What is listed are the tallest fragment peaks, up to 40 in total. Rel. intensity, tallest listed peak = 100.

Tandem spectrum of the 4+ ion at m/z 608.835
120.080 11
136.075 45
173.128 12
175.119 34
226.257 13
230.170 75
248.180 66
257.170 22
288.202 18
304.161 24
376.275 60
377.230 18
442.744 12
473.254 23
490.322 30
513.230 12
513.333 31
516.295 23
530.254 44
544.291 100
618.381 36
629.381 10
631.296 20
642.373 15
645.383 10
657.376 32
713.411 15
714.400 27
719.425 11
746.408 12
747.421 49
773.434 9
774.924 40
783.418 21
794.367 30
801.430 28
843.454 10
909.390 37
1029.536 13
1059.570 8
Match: (tmt)-STPAAVGAM(ox)EDK(tmt)SAEHK(tmt) (prob. 90%)
Chemical formula: C95[13C]12H177N24[15N]3O34S | Calculated monoisotopic mass: 2431.2986 Da | Matched intensity: 25% | Backbone bonds with an ion: 5 of 16 | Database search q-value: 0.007 | Organism: Homo sapiens | Residues the ladder does not order: S1-A5, V6-S13
Peaks accounted for: 230.17 (intact tag), 257.17 (y2++), 376.28 (y1), 513.33 (y2), 629.38 (a5), 642.37 (y3), 657.38 (b5), 713.41 (y4), 783.42 (y5-NH3)

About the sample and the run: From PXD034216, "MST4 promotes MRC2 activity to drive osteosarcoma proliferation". Organism of origin: Homo sapiens. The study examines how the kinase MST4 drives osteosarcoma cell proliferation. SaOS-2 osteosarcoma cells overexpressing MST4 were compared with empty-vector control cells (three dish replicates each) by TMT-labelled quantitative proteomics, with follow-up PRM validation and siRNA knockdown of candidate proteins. Sample conditions: strain: SaOS-2; material: osteosarcoma cells; tmt mix: MST4 overexpression and empty vector control, three replicates each. Proteins were cut into peptides with trypsin. Which instrument and fragmentation? Orbitrap Fusion and HCD.